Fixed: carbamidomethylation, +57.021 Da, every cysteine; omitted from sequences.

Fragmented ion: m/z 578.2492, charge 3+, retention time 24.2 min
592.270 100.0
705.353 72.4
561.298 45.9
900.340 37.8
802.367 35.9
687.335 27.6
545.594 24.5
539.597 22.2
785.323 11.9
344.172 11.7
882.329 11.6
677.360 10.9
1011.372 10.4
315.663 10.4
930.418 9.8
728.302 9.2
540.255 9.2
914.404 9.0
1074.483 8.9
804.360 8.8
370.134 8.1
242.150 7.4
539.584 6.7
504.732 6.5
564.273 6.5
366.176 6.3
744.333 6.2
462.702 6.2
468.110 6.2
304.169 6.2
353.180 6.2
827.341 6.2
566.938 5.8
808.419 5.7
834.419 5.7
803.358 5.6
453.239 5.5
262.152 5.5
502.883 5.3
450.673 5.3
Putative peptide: HIDPEIQDGS(ph)PTTSR - near certain, 99%
Molecular formula: C68H110N21O30P | Error: -12.0 ppm | Share of listed intensity explained: 79% | Bonds covered: 8 of 14 | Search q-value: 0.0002 | From protein: PDZ and LIM domain protein 4 (PDLIM4, P50479) | Protein's organism: Homo sapiens | Precursor neutral mass: 1731.726 Da | Termini: one end was not made by the enzyme | Order not fixed by the main ion series: H1-D3, P4-E5, P11-T13, S14-R15
Peaks accounted for:
242.150,internal-IQ
262.152,y2
315.663,y6-H3PO4^2
344.172,b6-H2O^2
353.180,b6^2
366.176,b3
450.673,y8^2
468.110,internal-QDGS(ph)
545.594,parent-H3PO4^3
561.298,y5
564.273,a5
592.270,b5
677.360,a6
687.335,b6-H2O
705.353,b6
728.302,y6
785.323,y7
802.367,y8-H3PO4
882.329,y8-H2O
900.340,y8
930.418,b8-H2O
1011.372,y9-NH3
1074.483,b10-H3PO4

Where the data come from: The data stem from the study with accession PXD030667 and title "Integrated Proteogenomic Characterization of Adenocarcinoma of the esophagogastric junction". The biological material was derived from Homo sapiens. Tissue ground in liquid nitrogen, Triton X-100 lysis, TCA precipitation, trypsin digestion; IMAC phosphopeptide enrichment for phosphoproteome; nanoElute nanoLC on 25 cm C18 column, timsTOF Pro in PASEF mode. The digest was prepared with trypsin.